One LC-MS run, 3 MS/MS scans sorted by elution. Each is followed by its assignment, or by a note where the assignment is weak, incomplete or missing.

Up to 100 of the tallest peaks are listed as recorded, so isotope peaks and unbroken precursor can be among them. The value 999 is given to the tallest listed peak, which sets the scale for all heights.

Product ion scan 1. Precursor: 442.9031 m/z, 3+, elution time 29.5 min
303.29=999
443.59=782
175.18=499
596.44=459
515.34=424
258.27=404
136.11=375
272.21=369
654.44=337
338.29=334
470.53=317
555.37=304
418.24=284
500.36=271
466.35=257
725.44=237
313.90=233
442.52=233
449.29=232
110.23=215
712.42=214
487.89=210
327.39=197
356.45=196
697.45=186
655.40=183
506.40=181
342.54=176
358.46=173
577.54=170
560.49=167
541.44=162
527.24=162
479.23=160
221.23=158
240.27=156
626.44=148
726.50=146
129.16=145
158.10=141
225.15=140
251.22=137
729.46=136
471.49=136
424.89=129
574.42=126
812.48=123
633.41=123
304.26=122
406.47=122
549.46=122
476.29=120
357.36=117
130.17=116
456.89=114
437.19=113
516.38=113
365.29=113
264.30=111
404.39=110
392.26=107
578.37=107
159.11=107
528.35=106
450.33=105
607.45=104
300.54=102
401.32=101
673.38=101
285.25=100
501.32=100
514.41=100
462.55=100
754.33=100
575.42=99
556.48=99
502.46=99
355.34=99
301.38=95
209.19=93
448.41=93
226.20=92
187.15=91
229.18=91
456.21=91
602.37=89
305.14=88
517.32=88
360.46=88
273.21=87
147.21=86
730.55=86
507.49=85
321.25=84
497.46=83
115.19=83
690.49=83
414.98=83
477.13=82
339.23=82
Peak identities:
- y1+, 175.18
- y4++, 258.27
- y2-H2O+, 285.25
- y2+, 303.29
- y3+, 418.24
- y4+, 515.34
- y4+ iso1, 516.38
- b5+, 555.37
- b5+ iso1, 556.48
- y5+, 602.37
- y11++, 607.45
- b6+, 654.44
- b6+ iso1, 655.40
- y6+, 673.38
- b7+, 725.44
- b7+ iso1, 726.50
- b8+, 812.48
Putative peptide: IGRPMVASPN(deam)QR (fairly high, 95%)
Theoretical neutral mass: 1325.6874 Da; Bonds covered: 8 of 11; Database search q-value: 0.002; Protein's organism: Homo sapiens

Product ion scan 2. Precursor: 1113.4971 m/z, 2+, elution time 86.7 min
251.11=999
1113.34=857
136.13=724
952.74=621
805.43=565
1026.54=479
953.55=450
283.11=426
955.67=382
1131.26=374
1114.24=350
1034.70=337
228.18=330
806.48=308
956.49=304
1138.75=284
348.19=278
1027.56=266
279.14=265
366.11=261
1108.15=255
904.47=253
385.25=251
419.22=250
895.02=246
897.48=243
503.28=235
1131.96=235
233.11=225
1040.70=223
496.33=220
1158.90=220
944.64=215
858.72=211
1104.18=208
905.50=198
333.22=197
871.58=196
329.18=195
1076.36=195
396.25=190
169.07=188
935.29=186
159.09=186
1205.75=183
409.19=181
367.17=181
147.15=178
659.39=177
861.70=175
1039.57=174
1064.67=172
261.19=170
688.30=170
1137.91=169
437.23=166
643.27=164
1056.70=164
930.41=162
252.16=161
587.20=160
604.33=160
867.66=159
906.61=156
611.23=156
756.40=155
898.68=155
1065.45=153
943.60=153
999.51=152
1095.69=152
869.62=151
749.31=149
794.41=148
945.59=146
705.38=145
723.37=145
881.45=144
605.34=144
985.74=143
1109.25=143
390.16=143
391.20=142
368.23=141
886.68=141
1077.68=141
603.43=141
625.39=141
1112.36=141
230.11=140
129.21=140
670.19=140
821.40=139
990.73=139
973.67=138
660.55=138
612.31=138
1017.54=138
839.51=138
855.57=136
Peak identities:
- Imm-Y, 136.13
- y1+, 147.15
- b2+, 159.09
- y3+, 261.19
- y4+, 390.16
- b4+, 419.22
- y5+, 503.28
- b6-NH3+, 587.20
- b6+, 604.33
- y7+, 723.37
- y8+, 794.41
- y9+, 897.48
- y9+ iso1, 898.68
- y18++, 952.74
- y19++, 1034.70
Putative peptide: SAYPGQITSNM[+31.9898]FCAGYLEGGK (very low, 30%); else SAYPGQITSNMFC[+31.9898]AGYLEGGK (very low, 10%); else something else (low, 60%)
Too few site-determining ions to place the modification firmly.

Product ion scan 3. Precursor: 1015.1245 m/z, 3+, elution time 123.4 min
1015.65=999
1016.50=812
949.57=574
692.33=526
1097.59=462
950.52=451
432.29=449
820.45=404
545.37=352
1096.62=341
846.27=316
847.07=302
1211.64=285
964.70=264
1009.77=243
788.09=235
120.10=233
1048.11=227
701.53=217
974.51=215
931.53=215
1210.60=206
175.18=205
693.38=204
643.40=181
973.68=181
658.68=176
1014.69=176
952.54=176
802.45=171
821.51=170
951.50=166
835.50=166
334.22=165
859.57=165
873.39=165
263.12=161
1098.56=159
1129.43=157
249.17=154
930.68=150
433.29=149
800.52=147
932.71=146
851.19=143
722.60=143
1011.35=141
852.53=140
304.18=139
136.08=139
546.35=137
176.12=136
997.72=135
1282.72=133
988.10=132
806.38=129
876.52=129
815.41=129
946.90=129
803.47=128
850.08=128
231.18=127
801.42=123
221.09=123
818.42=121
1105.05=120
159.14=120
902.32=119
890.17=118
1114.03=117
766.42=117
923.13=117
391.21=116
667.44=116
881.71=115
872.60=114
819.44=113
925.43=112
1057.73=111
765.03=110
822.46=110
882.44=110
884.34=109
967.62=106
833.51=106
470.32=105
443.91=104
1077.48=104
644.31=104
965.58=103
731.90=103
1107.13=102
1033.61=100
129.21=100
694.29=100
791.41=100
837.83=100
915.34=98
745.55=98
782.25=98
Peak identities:
- Imm-F, 120.10
- y1+, 175.18
- a2+, 221.09
- b2-H2O+, 231.18
- b2+, 249.17
- y2+, 304.18
- a3+, 334.22
- y3+, 432.29
- y3+ iso1, 433.29
- y4+, 545.37
- y4+ iso1, 546.35
- b12++, 658.68
- y5+, 692.33
- y5+ iso1, 693.38
- y6-H2O+, 802.45
- b7+, 818.42
- y6+, 820.45
- y6+ iso1, 821.51
- b15++, 846.27
- b16-H2O++, 872.60
- b16++, 881.71
- y7+, 949.57
- y8+, 1096.62
- y9+, 1210.60
Putative peptide: FTLDCTHPVEDGIM[+15.9949]DAANFEQFLQER as its M+1 isotope (medium, 75%); else FTLDCTHPVEDGIM[+15.9949]DAAN[+0.9840]FEQFLQER (very low, 10%); else something else (very low, 15%)
The 1 Da shift has two readings: isotope or deamidation.
Protein's organism: Homo sapiens

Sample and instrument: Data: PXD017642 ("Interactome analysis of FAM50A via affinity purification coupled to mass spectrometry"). Species of origin: Homo sapiens. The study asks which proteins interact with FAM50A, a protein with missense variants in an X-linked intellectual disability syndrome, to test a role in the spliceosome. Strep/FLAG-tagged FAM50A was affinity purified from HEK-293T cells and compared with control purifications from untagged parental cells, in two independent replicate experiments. The sample: strain: HEK-293T/17; material: cells, whole-cell extract; extract: streptavidin affinity purification, on-bead tryptic digest. Proteolysis: trypsin. Fragmentation was carried out by HCD, with Orbitrap Fusion as the instrument. The fragment scans are low resolution (about ±0.5 m/z).